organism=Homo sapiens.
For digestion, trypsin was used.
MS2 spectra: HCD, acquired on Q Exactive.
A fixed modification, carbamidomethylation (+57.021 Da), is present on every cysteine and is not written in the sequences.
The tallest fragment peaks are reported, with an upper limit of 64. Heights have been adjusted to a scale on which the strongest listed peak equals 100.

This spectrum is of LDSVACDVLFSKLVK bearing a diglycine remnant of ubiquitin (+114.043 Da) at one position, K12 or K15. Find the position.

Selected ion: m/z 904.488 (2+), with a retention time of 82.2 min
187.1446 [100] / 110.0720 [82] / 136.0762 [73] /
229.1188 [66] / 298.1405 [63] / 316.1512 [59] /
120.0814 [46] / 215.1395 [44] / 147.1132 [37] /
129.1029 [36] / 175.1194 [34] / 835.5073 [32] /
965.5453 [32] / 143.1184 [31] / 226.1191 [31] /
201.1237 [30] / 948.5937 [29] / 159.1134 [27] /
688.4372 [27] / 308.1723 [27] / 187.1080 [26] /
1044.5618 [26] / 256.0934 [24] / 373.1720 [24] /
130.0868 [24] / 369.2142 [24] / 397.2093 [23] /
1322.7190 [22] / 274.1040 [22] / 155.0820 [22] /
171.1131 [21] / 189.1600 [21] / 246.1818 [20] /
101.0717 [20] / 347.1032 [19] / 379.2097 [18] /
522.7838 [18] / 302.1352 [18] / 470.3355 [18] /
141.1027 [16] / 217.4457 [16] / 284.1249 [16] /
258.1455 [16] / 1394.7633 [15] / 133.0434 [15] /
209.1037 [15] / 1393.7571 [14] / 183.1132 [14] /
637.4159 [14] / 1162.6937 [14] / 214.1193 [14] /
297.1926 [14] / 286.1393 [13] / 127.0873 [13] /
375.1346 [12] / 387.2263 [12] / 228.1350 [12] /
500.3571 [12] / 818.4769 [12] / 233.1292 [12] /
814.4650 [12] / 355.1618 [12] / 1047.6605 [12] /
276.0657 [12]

The modification is assigned to K12: LDSVACDVLFSK(gg)LVK. Modification at K12 explains y1 at 147.1132 and y2 at 246.1818; modification at K15 does not.

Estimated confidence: 99%
Peak identities: 147.1132 is y1; 246.1818 is y2; 688.4372 is y5; 835.5073 is y6; 948.5937 is y7; 1047.6605 is y8; 1162.6937 is y9; 1322.7190 is y10; 1393.7571 is y11; 229.1188 is b2; 316.1512 is b3; 129.1029 is y1-H2O; 130.0868 is y1-NH3; 818.4769 is y6-NH3; 298.1405 is b3-H2O; 397.2093 is b4-H2O; 201.1237 is a2; 258.1455 is int SVA; 284.1249 is int DSV-H2O; 302.1352 is int DSV; 347.1032 is int ACD; 373.1720 is int DSVA; 375.1346 is int CDV; 120.0814 is immonium F; 133.0434 is immonium C(cam); 1394.7633 is y11 M+1